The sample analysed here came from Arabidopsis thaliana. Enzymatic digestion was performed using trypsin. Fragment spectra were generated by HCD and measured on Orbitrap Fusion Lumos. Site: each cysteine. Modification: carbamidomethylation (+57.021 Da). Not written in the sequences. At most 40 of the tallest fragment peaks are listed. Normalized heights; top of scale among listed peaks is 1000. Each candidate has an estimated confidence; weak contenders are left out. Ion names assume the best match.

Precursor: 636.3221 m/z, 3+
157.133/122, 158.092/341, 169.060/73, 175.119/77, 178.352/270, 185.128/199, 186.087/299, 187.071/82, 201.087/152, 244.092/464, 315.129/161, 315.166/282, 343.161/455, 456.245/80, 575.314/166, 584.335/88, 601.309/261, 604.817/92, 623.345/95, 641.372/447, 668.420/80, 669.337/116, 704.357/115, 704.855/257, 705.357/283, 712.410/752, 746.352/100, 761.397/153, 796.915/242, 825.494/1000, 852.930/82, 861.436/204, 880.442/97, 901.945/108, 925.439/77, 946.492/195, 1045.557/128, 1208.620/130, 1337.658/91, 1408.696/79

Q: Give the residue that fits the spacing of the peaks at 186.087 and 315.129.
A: Difference 129.042, in line with glutamate (E) (residue mass 129.043).

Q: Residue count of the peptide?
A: It has 18 residues.

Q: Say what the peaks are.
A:
ion	m/z
internal EGG	244.092
a2	158.092
b2	186.087
y13++ M+1	705.357
internal KEG	315.166
y13++	704.855
y15++	796.915
y16++	861.436
y9	946.492
y6	575.314
b3	315.129
y14++	761.397
y11	1208.620
y10	1045.557
y12++	669.337
y7	704.357
y11++	604.817
y12	1337.658
y16-NH3++	852.930
y13	1408.696
b2-NH3	169.060

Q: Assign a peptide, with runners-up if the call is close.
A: NAEALAEYVNKEGGTNVK
Assignment confidence: very high, 99%

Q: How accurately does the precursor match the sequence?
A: The mass error is +0.7 ppm, as the calculated m/z is 636.3217.

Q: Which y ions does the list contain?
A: y6, y7, y9, y10, y11, y12, y13, y14, y15 and y16.